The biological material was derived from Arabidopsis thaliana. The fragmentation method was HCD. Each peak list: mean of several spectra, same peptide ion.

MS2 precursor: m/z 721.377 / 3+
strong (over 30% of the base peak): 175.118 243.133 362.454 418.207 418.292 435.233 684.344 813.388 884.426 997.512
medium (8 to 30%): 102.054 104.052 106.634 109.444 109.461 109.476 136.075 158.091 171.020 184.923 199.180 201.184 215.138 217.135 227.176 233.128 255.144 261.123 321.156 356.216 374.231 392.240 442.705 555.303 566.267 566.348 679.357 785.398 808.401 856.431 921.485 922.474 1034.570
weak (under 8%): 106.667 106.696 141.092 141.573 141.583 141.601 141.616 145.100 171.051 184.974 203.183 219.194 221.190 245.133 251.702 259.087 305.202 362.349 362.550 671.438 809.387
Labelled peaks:
mz,ion
175.118,y1
435.233,y3
566.267,y4
679.357,y5
808.401,y6
921.485,y7
1034.570,y8
392.240,b1
555.303,b2
684.344,b3
813.388,b4
884.426,b5
997.512,b6
158.091,y1-NH3
321.156,y2-NH3
418.207,y3-NH3
785.398,a4
856.431,a5
199.180,internal IL-CO
215.138,internal LE-CO
217.135,internal LM-CO
227.176,internal IL
233.128,internal PY-CO
243.133,internal LE
245.133,internal LM
259.087,internal EE
261.123,internal PY
356.216,internal ILE
102.054,imm E
104.052,imm M
136.075,imm Y
922.474,y7 isotope
Matches:
1. (itraq8)-SYEEALMILELMPYR [99%]
Mods: an iTRAQ 8-plex tag on the N-terminus
Chemical formula: C91[13C]7H156N21[15N]O28S2
Protein match: Large ribosomal subunit protein uL22c (rpl22, P56795)
Position in protein: 38-52
Species: Arabidopsis thaliana